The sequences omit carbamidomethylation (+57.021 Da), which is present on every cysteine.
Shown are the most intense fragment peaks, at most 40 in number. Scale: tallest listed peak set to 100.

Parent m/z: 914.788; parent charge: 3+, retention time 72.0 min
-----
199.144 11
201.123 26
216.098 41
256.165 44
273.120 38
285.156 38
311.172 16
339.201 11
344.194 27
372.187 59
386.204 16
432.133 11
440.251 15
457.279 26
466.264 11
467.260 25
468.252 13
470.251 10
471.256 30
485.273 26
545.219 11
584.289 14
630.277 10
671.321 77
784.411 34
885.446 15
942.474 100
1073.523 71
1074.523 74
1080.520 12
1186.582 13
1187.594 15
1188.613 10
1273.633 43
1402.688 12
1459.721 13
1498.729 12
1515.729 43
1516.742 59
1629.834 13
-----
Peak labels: y4 (470.251), y6 +GG (584.289), y7 +S (671.321), y8 +L (784.411), y9 +T (885.446), y10 +G (942.474), y11 +M (1073.523), y12 +I (1186.582), y13 +S (1273.633), y17 (1515.729), b2 +IS (201.123), b4 +QG (386.204), b5 +V (485.273), y17-NH3 (1498.729), b3-H2O (311.172), b5-H2O (467.260), b5-NH3 (468.252), a5 (457.279), int(VV) (199.144), int(SQ) (216.098), int(GVV) (256.165), int(SQG) (273.120), int(QGV) (285.156), int(SQGV) (372.187), y11 isotope (1074.523), y12 isotope (1187.594), y17 isotope (1516.742)
Suggested sequence: ISQGVVVGDGSDIGGGASIMGTLSGGGTHR
How sure: 0.90
Competing matches: none in contention
PTMs: none; Elemental formula: C112H188N36O42S; Monoisotopic mass: 2741.3403 Da; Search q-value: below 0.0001; Measured neutral mass: 2741.342 Da; Order taken from the database: I1-S2, Q3-G4, V6-I13, G14-A17, G27-R30

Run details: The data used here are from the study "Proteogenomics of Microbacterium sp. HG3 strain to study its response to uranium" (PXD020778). Taxonomy: Microbacterium sp. Sample conditions: strain: HG3. enzyme=trypsin. Instrument | Q Exactive HF.